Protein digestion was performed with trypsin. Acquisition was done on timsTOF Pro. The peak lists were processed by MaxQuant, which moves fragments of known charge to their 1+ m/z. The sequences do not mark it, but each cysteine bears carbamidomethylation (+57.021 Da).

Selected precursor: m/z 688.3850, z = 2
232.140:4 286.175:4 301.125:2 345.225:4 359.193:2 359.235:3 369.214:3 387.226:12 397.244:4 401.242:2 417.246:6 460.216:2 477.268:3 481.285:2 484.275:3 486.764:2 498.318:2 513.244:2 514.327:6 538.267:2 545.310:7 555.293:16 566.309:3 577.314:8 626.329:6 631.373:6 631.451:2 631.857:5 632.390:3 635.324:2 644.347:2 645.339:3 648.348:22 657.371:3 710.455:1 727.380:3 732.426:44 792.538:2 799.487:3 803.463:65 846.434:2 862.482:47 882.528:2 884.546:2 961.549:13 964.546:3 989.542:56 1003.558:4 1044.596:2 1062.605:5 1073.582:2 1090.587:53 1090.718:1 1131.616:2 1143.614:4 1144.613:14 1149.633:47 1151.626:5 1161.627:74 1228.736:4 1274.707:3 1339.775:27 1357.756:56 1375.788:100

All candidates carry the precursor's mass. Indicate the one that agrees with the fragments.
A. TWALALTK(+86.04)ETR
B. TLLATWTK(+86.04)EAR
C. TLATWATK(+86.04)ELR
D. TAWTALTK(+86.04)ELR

Option C, TLATWATK(+86.04)ELR.

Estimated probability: 90%
Ion assignments:
286.175: b3
369.214: b4-18
387.226: b4
417.246: y3
460.216: TWAT internal
486.764: y7-17^2
555.293: b5-18
626.329: b6-18
631.373: y4
644.347: b6
727.380: b7-18
732.426: y5
803.463: y6
989.542: y7
1090.587: y8
1143.614: y9-18
1144.613: y9-17
1161.627: y9
1274.707: y10